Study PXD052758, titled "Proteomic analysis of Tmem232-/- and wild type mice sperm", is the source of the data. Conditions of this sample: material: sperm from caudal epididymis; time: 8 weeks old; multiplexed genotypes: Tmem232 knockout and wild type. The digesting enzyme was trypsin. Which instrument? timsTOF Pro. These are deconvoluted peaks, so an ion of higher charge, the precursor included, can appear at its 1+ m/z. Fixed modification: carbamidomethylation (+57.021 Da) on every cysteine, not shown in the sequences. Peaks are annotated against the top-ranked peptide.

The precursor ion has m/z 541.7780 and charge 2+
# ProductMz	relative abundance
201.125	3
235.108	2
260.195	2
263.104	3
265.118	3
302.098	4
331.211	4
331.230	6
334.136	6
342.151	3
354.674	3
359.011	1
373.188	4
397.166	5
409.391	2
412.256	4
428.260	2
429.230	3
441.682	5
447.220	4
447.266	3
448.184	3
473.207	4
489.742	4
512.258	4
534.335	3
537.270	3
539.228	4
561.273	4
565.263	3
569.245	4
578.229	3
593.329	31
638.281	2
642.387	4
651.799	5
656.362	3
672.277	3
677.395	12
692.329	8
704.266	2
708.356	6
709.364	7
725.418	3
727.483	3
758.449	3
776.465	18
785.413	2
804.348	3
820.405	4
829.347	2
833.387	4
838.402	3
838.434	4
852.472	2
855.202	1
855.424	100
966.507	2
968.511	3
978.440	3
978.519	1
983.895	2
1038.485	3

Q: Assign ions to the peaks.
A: y2+ 260.195; y6+ 708.356; y7-NH3+ 838.402; y7+ 855.424; y8+ 968.511

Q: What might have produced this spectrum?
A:
* NIFVM(ox)SDIK: 0.90

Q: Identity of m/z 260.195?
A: The ion y2+ accounts for m/z 260.195: the last 2 residues (IK), charge 1+.

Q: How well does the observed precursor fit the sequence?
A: The theoretical m/z is 541.7812, which gives an error of -5.8 ppm.

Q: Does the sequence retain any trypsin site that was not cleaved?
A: Count: 0.

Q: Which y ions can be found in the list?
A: y2, y6, y7 and y8.